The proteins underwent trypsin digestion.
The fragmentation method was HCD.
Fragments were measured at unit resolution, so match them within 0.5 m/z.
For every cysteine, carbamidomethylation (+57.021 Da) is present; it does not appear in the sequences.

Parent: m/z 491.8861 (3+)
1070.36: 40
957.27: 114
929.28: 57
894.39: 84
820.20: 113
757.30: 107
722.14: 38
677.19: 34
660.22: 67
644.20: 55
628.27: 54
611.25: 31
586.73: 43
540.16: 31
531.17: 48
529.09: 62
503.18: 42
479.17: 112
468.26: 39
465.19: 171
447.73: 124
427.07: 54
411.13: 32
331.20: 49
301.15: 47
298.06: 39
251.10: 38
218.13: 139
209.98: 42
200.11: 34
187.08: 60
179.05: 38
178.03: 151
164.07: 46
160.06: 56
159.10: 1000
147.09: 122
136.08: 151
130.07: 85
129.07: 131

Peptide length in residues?
A total of 12 residues.

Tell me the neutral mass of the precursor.
1472.636 Da, calculated as (m/z − 1.00728) × 3.

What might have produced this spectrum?
SVDDYHECHLAK (99%)

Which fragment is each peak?
a2 at 159.10 | Imm-Y at 136.08 | y2 at 218.13 | y1-H2O at 129.07 | y7^2 at 447.73 | y1 at 147.09 | y6 at 757.30 | y7 at 894.39 | y8^2 at 529.09 | b2 at 187.08 | y10^2 at 644.20 | y5 at 628.27 | y3 at 331.20 | y9^2 at 586.73 | y4 at 468.26 | y2-H2O at 200.11 | y5-NH3 at 611.25

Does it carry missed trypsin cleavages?
It has none.